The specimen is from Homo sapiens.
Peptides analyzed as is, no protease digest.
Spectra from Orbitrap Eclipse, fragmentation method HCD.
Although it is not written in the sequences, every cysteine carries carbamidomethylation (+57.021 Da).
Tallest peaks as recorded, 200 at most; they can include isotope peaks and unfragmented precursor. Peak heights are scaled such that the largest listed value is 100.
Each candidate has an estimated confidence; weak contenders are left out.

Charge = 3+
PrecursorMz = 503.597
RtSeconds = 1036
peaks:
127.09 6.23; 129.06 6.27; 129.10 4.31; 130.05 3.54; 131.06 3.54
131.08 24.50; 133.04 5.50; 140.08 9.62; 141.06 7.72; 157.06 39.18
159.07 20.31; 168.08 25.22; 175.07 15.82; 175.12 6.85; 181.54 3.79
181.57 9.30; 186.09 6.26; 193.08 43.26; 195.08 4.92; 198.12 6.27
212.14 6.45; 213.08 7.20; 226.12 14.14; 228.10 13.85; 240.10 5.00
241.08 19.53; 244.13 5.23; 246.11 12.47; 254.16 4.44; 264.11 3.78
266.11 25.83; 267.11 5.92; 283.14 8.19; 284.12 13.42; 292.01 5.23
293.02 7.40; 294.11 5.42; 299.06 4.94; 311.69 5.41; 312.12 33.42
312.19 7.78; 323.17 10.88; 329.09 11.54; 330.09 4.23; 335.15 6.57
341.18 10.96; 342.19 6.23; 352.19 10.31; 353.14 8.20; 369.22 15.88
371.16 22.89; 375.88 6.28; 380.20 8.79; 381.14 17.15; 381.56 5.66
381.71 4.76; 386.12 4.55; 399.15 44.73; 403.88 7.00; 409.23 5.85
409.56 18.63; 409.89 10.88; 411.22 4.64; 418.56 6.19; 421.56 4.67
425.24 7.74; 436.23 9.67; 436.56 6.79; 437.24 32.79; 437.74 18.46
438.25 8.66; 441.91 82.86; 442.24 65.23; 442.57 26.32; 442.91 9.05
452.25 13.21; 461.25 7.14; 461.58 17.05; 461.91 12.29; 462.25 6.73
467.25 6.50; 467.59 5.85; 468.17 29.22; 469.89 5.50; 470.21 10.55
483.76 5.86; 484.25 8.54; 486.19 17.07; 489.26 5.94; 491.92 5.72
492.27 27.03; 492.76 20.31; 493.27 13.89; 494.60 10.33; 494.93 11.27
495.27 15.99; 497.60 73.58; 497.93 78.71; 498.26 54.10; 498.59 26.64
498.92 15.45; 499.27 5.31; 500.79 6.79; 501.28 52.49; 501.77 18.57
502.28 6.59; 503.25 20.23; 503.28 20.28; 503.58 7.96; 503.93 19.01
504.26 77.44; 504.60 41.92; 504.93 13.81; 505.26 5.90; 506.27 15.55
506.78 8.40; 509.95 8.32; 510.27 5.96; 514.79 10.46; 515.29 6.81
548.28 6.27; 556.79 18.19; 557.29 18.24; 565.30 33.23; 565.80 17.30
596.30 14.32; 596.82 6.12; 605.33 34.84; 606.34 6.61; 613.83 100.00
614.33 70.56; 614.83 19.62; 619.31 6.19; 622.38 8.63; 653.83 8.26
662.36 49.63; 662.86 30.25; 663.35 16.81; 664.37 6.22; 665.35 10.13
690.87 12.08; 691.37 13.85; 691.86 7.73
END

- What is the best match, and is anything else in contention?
  QGPPQQGGHPRPPR (high)

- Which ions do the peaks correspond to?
  175.12: y1
369.22: y3
622.38: y5
311.69: y5++
437.24: y8++
501.28: y9++
565.30: y10++
613.83: y11++
409.56: y11+++
662.36: y12++
441.91: y12+++
690.87: y13++
186.09: b2
283.14: b3
619.31: b12++
556.79: y10-NH3++
168.08: b2-H2O
266.11: b3-NH3
497.60: precursor-H2O+++
497.93: precursor-NH3+++
323.17: int. PPQ
409.89: y11+++ isotope
437.74: y8++ isotope
438.25: y8++ 2nd isotope
442.24: y12+++ isotope
442.57: y12+++ 2nd isotope
442.91: y12+++ 3rd isotope
498.26: precursor-NH3+++ isotope
501.77: y9++ isotope
502.28: y9++ 2nd isotope
557.29: y10-NH3++ isotope
565.80: y10++ isotope
614.33: y11++ isotope
614.83: y11++ 2nd isotope
662.86: y12++ isotope
663.35: y12++ 2nd isotope
691.37: y13++ isotope
691.86: y13++ 2nd isotope